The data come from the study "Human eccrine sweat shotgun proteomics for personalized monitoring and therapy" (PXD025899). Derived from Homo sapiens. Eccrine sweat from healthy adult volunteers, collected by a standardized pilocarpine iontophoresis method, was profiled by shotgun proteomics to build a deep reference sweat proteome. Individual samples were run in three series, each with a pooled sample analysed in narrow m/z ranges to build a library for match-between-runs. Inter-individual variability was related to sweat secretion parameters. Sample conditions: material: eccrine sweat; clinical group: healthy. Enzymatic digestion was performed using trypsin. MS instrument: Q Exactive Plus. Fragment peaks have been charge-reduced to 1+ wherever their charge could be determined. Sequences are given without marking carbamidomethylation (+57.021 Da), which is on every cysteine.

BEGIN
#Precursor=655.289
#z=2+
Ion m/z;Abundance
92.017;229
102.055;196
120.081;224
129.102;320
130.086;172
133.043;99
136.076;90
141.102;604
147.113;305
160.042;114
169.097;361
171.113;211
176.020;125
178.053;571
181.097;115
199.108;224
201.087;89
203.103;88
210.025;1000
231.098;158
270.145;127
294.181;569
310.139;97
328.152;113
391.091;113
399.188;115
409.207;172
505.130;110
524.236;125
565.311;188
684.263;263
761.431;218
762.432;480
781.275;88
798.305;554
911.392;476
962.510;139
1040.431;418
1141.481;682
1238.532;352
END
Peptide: APTELNCDDFK
Conf.: 99%
Molecular formula: C55H84N14O21S | Calculated monoisotopic mass: 1308.5656 Da | Bonds covered: 10 of 10 | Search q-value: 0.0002 | Source protein: Serine protease inhibitor Kazal-type 5 (SPINK5, Q9NQ38) | Measured neutral mass: 1308.563 Da | Stretches of unproven order: none
Explained peaks:
immonium E 102.055
immonium F 120.081
y1-H2O+ 129.102
y1-NH3+ 130.086
immonium C(cam) 133.043
a2+ 141.102
y1+ 147.113
b2+ 169.097
int PT-CO 171.113
int PT-H2O 181.097
int PT 199.108
int TE-CO 203.103
int TE 231.098
b3+ 270.145
y2+ 294.181
int PTE-H2O 310.139
int PTE 328.152
int CDD 391.091
b4+ 399.188
y3+ 409.207
y4+ 524.236
y5+ 684.263
y6-NH3+ 781.275
y6+ 798.305
y7+ 911.392
y8+ 1040.431
y9+ 1141.481
y10+ 1238.532